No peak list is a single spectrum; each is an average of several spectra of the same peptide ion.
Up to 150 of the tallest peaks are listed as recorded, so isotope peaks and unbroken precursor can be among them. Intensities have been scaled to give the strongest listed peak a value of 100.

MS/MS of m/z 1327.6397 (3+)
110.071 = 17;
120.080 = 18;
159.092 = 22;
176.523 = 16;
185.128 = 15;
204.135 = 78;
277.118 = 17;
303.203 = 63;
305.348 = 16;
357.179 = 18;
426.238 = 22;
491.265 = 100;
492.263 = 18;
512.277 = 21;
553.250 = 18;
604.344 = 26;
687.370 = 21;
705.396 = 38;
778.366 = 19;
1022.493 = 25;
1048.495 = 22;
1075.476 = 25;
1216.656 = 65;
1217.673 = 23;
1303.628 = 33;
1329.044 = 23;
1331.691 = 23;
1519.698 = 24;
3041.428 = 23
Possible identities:
1. RFSLNC(+57.02)PEAN(+0.98)LSEWEQVIFEEANPVSEVTIGMVGK: fair, 75%
2. RFSLNC(+57.02)PEANLSEWEQVIFEEAN(+0.98)PVSEVTIGMVGK: speculative, 15%
Taxon: Escherichia coli
Ions assigned, taking the likeliest candidate: [(120.080, "Imm-F"), (159.092, "Imm-W"), (204.135, "y2"), (277.118, "FE internal"), (303.203, "y3"), (357.179, "EQV internal"), (491.265, "y5"), (492.263, "y5 13C"), (512.277, "PVSEV internal"), (604.344, "y6"), (705.396, "y7"), (778.366, "b6"), (1216.656, "y12"), (1217.673, "y12 13C"), (1303.628, "b11"), (1519.698, "b13")]

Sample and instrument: Species sampled: Escherichia coli. Method used for fragmentation: HCD.